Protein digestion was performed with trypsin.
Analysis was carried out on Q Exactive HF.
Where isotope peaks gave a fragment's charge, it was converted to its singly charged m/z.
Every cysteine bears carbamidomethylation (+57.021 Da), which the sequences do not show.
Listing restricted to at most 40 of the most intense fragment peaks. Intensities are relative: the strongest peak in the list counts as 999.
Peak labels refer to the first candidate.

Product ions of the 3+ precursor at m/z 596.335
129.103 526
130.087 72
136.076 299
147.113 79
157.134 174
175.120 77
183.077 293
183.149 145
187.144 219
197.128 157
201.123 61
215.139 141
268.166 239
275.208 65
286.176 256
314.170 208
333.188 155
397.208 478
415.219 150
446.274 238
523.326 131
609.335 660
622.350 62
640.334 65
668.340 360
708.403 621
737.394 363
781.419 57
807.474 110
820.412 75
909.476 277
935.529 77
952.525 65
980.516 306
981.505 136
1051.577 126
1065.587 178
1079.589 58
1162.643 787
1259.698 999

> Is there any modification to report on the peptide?
No reportable modification.

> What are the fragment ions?
175.120 (y1 +R), 333.188 (y3 +AS), 446.274 (y4 +L), 609.335 (y5 +Y), 708.403 (y6 +V), 807.474 (y7 +V), 935.529 (y9 +GA), 668.340 (b6), 781.419 (b7 +I), 909.476 (b9 +AG), 980.516 (b10 +A), 1079.589 (b11 +V), 952.525 (a10), 136.076 (Y immonium)

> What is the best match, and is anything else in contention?
LGRPEDIAGAVVYLASR
Conf.: secure, 99%

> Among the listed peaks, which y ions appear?
y1, y3, y4, y5, y6, y7 and y9.